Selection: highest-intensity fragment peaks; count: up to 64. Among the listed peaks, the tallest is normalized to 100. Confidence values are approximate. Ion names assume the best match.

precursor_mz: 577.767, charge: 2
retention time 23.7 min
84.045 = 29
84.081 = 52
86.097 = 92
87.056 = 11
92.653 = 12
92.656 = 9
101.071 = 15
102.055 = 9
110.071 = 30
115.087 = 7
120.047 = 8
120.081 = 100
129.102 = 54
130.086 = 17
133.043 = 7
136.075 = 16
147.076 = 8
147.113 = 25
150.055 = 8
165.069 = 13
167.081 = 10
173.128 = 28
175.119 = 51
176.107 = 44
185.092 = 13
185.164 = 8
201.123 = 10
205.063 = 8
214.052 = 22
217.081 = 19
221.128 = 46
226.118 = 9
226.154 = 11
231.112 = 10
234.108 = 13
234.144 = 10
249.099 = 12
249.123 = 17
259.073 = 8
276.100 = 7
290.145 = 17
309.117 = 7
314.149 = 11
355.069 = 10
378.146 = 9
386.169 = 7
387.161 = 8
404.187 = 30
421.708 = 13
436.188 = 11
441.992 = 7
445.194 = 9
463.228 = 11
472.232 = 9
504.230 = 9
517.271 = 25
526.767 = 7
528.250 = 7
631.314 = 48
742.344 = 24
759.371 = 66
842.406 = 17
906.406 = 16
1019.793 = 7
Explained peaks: y1 = 175.119, y2 = 290.145, y3 = 404.187, y4 = 517.271, y5 = 631.314, y6 = 759.371, y7 = 906.406, y8^2 = 504.230, b2 = 249.123, y3-NH3 = 387.161, y6-NH3 = 742.344, y7-CH4SO = 842.406, y7-NH3^2 = 445.194, y8-CH4SO^2 = 472.232, b2-H2O = 231.112, b3-H2O = 378.146, a2 = 221.128, int(M[Oxidation]Q) = 276.100, imm. Q-NH3 = 84.045, imm. L/I = 86.097, imm. N = 87.056, imm. Q = 101.071, imm. F = 120.081
Best candidate: FTM[Oxidation]QNLNDR
Conf.: firm
Molecular formula: C47H75N15O17S | Theoretical neutral mass: 1153.5186 Da | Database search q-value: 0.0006 | Observed mass: 1153.519 Da

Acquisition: The analysed material came from Sparus aurata. Experimental condition: material: skin mucus; treatment: hypoxia. Digested with trypsin. Acquisition instrument: Q Exactive.